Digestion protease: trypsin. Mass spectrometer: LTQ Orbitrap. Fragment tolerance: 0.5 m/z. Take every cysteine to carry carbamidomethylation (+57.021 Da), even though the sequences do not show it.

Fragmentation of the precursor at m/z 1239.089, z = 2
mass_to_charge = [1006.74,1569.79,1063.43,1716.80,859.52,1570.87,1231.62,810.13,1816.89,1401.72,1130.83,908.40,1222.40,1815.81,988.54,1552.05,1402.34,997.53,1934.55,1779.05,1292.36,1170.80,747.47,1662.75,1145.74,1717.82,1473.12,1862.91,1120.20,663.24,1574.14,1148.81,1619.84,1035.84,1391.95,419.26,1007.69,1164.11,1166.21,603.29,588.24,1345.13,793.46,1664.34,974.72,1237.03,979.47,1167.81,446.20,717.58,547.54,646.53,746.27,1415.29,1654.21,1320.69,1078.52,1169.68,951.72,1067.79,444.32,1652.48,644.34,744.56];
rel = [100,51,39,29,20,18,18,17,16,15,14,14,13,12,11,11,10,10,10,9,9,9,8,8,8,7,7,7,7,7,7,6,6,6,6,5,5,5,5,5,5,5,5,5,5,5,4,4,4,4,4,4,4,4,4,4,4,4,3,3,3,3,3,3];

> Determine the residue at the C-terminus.
Residue: arginine (R).

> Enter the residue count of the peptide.
A total of 25 residues.

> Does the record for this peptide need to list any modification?
Yes. On the peptide: phosphorylation on S1 and oxidation on M8.

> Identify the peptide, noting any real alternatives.
S[Phospho]ANLPVVM[Oxidation]PAGLTAAEAAEAAEAAR, probability 99%

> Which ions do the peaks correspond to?
446.20 y4; 588.24 y6; 859.52 y9; 988.54 y10; 1231.62 y13; 1401.72 y15; 1569.79 y17; 1716.80 y18; 1815.81 y19; 1006.74 y21 2+; 1063.43 y22 2+; 1120.20 y23 2+; 908.40 b8; 997.53 y21-H2O 2+; 644.34 b6-H2O; 1148.81 b12-H3PO4; 1320.69 b14-H3PO4; 1391.95 b15-H3PO4; 1662.75 b18-H3PO4; 1862.91 b20-H3PO4; 1570.87 y17 M+1; 1717.82 y18 M+1; 1816.89 y19 M+1